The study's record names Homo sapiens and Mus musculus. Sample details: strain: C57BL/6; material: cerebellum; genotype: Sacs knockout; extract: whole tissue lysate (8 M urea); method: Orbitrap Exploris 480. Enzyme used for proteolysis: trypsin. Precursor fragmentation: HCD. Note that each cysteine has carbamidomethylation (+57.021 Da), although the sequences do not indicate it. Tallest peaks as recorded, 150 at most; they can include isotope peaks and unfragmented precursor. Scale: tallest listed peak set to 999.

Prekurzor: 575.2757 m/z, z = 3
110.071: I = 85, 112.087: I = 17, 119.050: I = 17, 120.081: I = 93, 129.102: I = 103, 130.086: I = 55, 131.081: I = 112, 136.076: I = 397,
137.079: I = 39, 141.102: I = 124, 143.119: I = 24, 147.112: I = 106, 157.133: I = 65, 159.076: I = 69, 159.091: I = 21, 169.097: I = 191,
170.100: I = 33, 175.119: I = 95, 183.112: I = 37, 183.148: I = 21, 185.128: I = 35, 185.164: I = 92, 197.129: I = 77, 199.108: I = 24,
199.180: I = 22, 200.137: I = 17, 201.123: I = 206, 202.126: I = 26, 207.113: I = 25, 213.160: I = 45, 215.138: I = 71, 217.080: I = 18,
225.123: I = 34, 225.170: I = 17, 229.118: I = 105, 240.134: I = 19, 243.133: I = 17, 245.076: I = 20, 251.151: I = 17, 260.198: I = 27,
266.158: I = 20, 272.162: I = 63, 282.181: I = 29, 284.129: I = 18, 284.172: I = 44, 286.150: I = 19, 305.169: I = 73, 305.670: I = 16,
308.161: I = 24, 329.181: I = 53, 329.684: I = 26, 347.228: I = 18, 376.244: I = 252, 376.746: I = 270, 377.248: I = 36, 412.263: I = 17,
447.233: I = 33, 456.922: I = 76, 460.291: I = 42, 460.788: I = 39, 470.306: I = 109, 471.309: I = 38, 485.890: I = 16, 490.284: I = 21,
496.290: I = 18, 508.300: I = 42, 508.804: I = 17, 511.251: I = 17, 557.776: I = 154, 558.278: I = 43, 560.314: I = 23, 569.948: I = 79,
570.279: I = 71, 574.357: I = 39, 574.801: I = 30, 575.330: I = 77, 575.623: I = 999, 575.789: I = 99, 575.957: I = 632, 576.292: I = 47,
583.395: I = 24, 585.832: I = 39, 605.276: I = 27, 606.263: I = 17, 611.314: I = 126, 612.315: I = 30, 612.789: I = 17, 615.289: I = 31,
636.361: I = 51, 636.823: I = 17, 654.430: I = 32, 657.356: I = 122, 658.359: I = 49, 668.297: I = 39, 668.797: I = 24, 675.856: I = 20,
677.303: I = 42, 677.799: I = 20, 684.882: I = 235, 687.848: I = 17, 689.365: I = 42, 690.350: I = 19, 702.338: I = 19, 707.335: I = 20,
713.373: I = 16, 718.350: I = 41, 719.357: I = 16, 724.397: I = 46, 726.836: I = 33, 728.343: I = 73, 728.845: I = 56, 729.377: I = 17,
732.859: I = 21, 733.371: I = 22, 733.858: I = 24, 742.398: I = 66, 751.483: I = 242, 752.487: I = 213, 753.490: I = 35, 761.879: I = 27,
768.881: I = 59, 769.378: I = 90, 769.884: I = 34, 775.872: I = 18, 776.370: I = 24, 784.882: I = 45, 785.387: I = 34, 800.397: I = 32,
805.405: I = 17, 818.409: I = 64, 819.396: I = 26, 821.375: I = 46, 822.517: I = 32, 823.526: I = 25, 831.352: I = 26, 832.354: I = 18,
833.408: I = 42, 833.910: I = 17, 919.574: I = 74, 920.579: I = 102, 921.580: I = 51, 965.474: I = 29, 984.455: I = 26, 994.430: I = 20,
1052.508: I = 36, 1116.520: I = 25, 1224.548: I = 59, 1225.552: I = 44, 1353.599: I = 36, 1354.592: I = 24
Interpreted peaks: 110.071 -> imm H, 120.081 -> imm F, 129.102 -> y1-H2O, 130.086 -> y1-NH3, 131.081 -> a2, 136.076 -> imm Y, 137.079 -> imm Y isotope, 147.112 -> y1, 159.076 -> b2, 272.162 -> b3, 284.172 -> y2, 447.233 -> y3, 560.314 -> y4, 612.789 -> y10^2+, 668.297 -> y11-H2O^2+, 668.797 -> y11-H2O^2+ isotope, 677.303 -> y11^2+, 677.799 -> y11^2+ isotope, 689.365 -> y5, 726.836 -> y12^2+, 800.397 -> y6-H2O, 818.409 -> y6, 965.474 -> y7, 1052.508 -> y8, 1224.548 -> y10, 1225.552 -> y10 isotope, 1353.599 -> y11, 1354.592 -> y11 isotope
Top candidate: SAIVEGDSFEEIYHK [firm, 99%]
Modifications: none
Formula: C77H114N18O27
Theoretical neutral mass: 1722.8101 Da
Matched intensity: 18%
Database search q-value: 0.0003
Peptide ends: one end was not made by the enzyme